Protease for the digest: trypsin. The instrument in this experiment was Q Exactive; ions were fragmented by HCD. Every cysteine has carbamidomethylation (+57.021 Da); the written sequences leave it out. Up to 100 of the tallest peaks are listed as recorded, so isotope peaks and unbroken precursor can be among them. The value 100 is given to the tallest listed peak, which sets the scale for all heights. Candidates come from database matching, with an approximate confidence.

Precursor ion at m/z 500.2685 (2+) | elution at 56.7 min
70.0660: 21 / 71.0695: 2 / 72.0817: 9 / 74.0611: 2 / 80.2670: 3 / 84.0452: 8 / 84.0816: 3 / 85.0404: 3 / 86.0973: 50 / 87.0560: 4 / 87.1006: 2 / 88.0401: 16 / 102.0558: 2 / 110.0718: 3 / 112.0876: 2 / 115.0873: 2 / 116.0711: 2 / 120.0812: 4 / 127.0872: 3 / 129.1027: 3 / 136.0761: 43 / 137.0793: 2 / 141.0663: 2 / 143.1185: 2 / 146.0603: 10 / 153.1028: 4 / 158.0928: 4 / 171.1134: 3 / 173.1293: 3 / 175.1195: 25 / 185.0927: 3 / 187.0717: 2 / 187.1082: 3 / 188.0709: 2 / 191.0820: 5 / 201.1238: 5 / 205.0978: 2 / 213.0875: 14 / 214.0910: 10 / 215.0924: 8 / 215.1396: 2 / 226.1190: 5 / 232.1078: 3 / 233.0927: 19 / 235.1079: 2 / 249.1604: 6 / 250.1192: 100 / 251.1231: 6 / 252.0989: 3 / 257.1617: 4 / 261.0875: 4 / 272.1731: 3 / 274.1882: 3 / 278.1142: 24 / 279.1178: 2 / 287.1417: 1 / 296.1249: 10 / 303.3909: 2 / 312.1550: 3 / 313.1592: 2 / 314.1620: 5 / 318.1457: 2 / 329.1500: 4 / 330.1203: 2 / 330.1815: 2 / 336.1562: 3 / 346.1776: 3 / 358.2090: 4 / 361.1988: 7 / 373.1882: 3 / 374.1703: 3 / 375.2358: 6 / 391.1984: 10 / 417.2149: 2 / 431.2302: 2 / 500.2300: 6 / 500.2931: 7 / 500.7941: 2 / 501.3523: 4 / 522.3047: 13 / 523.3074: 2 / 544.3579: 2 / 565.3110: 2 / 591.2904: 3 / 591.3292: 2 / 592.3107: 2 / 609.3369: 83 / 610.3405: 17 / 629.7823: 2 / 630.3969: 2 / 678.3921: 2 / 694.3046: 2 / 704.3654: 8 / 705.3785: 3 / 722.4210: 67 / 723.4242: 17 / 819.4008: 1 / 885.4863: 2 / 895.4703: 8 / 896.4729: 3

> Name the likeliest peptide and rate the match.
{"NYISFTVR": "firm, 99%"}

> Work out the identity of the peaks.
175.1195 is y(1), 274.1882 is y(2), 375.2358 is y(3), 522.3047 is y(4), 609.3369 is y(5), 722.4210 is y(6), 885.4863 is y(7), 278.1142 is b(2), 391.1984 is b(3), 158.0928 is y(1)-NH3, 257.1617 is y(2)-NH3, 358.2090 is y(3)-NH3, 591.3292 is y(5)-H2O, 592.3107 is y(5)-NH3, 261.0875 is b(2)-NH3, 373.1882 is b(3)-H2O, 374.1703 is b(3)-NH3, 87.0560 is a(1), 250.1192 is a(2), 173.1293 is IS-CO internal, 201.1238 is IS internal, 235.1079 is SF internal, 318.1457 is SFT-H2O internal, 336.1562 is SFT internal, 72.0817 is imm(V), 74.0611 is imm(T), 86.0973 is imm(L/I), 112.0876 is imm(R-NH3), 120.0812 is imm(F), 136.0761 is imm(Y), 87.1006 is imm(L/I) 13C, 137.0793 is imm(Y) 13C, 251.1231 is a(2) 13C, 279.1178 is b(2) 13C, 523.3074 is y(4) 13C, 610.3405 is y(5) 13C, 723.4242 is y(6) 13C

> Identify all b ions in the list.
b2 and b3.

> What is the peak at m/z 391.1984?
The ion observed at m/z 391.1984 is b(3). It represents the first 3 residues (NYI), charge 1+.

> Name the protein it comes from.
Anaerobic sulfite reductase subunit C (asrC, A0A2L1CBZ6), residues 52 to 59; the same sequence is also encoded elsewhere (other genes: 10).

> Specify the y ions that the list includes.
y1, y2, y3, y4, y5, y6 and y7.